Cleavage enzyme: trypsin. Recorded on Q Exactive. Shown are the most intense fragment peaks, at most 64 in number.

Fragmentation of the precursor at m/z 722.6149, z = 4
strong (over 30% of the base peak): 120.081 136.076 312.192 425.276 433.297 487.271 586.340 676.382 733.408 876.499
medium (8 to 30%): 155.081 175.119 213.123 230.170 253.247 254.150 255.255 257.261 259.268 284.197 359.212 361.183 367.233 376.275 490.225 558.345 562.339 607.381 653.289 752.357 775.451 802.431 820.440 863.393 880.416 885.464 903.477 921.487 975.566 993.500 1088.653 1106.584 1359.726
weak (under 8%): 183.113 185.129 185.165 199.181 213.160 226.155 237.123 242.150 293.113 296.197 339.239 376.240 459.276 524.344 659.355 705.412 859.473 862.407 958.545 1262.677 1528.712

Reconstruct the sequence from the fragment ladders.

The precursor ion at m/z 722.6149 carries charge 4+, so its neutral mass is 2886.430 Da.

Reading the y ions from the C-terminus, with water plus a proton (19.018) as the start:
y1 175.119: +156.101 = R
y? 361.183: +186.064 = a gap (could be W, or A + D, or E + G, in either order)
y? 490.225: +129.042 = E
y? 653.289: +163.064 = Y
y? 752.357: +99.068 = V
y? 880.416: +128.059 = Q
y? 993.500: +113.084 = L/I
y? 1106.584: +113.084 = L/I
y? 1262.677: +156.093 = a gap (could be R, or G + V, in either order)
y? 1359.726: +97.049 = P
From the last y ion to the whole peptide (MH+): 1527.71 = an unread stretch

The b series is read from the N-terminus and starts from a proton (1.007):
b1 359.212: +358.205 = E with the terminal +229.16
b2 487.271: +128.059 = Q
b3 586.340: +99.069 = V
b4 733.408: +147.068 = F
b5 820.440: +87.032 = S
b6 921.487: +101.047 = T
b? 1528.712: +607.225 = an unread stretch

These singly charged ions give only part of the sequence: (tmt)-EQVFST<607.225>P<156.093>LLQVYE<186.064>R. Leu and Ile weigh the same, so both are written L.

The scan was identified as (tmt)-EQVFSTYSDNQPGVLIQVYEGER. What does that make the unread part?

Gap 607.225 -> YSDNQ (607.224)
Gap 156.093 -> GV (156.090)
Gap 186.064 -> GE (186.064)
Whole peptide: calculated 2886.424 Da, measured 2886.430.

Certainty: secure, 99%
Ions assigned: {"y1": 175.12, "y3": 361.18, "y4": 490.23, "y5": 653.29, "y6": 752.36, "y7": 880.42, "y8": 993.50, "y9": 1106.58, "y11": 1262.68, "y12": 1359.73, "b1": 359.21, "b2": 487.27, "b3": 586.34, "b4": 733.41, "b5": 820.44, "b6": 921.49, "b11": 1528.71, "y7-H2O": 862.41, "y7-NH3": 863.39, "b5-H2O": 802.43, "b6-H2O": 903.48, "a2": 459.28, "a3": 558.35, "a4": 705.41, "internal PG": 155.08, "internal VL-CO": 185.17, "internal VL": 213.16, "internal IQ": 242.15, "internal PGV": 254.15, "internal YE": 293.11, "internal PGVL": 367.23, "F immonium": 120.08, "Y immonium": 136.08, "whole tag": 230.17}